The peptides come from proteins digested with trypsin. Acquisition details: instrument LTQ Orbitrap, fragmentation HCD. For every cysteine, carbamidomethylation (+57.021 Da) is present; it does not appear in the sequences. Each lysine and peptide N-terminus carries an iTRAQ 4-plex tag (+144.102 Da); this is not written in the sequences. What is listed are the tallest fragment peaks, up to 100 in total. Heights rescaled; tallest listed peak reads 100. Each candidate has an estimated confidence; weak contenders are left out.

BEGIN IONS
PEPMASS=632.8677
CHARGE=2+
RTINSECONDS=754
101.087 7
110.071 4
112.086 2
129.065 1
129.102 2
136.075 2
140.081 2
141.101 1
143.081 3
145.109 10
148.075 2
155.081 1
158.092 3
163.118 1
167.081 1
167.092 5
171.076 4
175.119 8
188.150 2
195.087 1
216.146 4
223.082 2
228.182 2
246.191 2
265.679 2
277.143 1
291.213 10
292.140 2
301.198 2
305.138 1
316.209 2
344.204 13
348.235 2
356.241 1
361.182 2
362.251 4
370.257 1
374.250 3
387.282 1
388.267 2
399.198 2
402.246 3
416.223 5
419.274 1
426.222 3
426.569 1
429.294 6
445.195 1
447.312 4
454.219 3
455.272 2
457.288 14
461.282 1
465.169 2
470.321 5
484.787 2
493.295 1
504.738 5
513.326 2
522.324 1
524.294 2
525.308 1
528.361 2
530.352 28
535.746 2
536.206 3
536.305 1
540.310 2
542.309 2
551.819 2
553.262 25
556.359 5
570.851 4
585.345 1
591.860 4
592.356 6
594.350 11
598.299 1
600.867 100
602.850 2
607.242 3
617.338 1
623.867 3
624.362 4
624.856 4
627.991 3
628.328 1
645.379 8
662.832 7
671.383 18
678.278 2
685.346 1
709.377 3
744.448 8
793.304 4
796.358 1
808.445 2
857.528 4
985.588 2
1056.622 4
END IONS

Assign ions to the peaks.
m/z 175.119: y1 +R
m/z 447.312: y2 +K
m/z 594.350: y3 +M(+15.99)
m/z 709.377: y4 +D
m/z 808.445: y5 +V
m/z 216.146: b1 +A
m/z 344.204: b2 +Q
m/z 457.288: b3 +L
m/z 556.359: b4 +V
m/z 671.383: b5 +D
m/z 158.092: y1-NH3
m/z 530.352: y3-CH4SO
m/z 645.379: y4-CH4SO
m/z 744.448: y5-CH4SO
m/z 857.528: y6-CH4SO
m/z 985.588: y7-CH4SO
m/z 188.150: a1
m/z 316.209: a2
m/z 429.294: a3
m/z 528.361: a4
m/z 600.867: prec-CH4SO++
m/z 623.867: prec-H2O++
m/z 112.086: immonium R-NH3
m/z 145.109: tag ion

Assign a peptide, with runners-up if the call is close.
AQLVDM(+15.99)KR (0.99)

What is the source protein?
Fibrinogen alpha chain (FGA, P02671), residues 161 to 168.

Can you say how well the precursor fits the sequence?
Error -0.3 ppm vs. calculated m/z 632.8679.

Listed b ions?
b1, b2, b3, b4 and b5.